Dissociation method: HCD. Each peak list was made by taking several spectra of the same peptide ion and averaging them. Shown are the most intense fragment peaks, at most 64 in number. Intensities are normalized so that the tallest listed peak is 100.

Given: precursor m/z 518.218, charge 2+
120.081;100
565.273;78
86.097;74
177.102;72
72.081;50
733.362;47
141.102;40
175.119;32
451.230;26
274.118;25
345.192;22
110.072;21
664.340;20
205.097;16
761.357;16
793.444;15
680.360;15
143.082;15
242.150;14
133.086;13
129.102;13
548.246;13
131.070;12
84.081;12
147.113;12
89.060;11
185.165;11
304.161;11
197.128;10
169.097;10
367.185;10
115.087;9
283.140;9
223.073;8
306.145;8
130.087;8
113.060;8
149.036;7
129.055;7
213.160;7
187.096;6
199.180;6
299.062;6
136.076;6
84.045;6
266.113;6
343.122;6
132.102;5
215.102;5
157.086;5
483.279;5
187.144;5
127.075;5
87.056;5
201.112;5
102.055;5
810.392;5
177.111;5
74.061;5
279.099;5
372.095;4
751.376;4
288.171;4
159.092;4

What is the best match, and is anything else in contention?
GFS[+79.9663]VNFER
Confidence: firm
Alternatives: n/a

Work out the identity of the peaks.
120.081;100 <F immonium>
565.273;78 <y4>
86.097;74 <unknown>
177.102;72 <a2>
72.081;50 <V immonium>
733.362;47 <y6-H3PO4>
141.102;40 <unknown>
175.119;32 <y1>
451.230;26 <y3>
274.118;25 <b3-H3PO4>
345.192;22 <unknown>
110.072;21 <unknown>
664.340;20 <y5>
205.097;16 <b2>
761.357;16 <unknown>
793.444;15 <unknown>
680.360;15 <unknown>
143.082;15 <unknown>
242.150;14 <unknown>
133.086;13 <unknown>
129.102;13 <unknown>
548.246;13 <y4-NH3>
131.070;12 <unknown>
84.081;12 <unknown>
147.113;12 <unknown>
89.060;11 <unknown>
185.165;11 <unknown>
304.161;11 <y2>
197.128;10 <unknown>
169.097;10 <unknown>
367.185;10 <y6-H3PO4 2+>
115.087;9 <unknown>
283.140;9 <y4 2+>
223.073;8 <unknown>
306.145;8 <unknown>
130.087;8 <unknown>
113.060;8 <unknown>
149.036;7 <unknown>
129.055;7 <unknown>
213.160;7 <unknown>
187.096;6 <unknown>
199.180;6 <unknown>
299.062;6 <unknown>
136.076;6 <unknown>
84.045;6 <E-H2O immonium>
266.113;6 <unknown>
343.122;6 <unknown>
132.102;5 <unknown>
215.102;5 <unknown>
157.086;5 <unknown>
483.279;5 <unknown>
187.144;5 <unknown>
127.075;5 <unknown>
87.056;5 <N immonium>
201.112;5 <unknown>
102.055;5 <E immonium>
810.392;5 <unknown>
177.111;5 <unknown>
74.061;5 <unknown>
279.099;5 <unknown>
372.095;4 <b3>
751.376;4 <unknown>
288.171;4 <unknown>
159.092;4 <unknown>

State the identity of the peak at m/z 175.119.
m/z 175.119 is identified as y1, representing the last residue (R), charge 1+.

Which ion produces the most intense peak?
What appears at m/z 120.081 is F immonium, namely the immonium ion of phenylalanine.

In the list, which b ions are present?
b2 and b3.

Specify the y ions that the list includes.
y1, y2, y3, y4 and y5.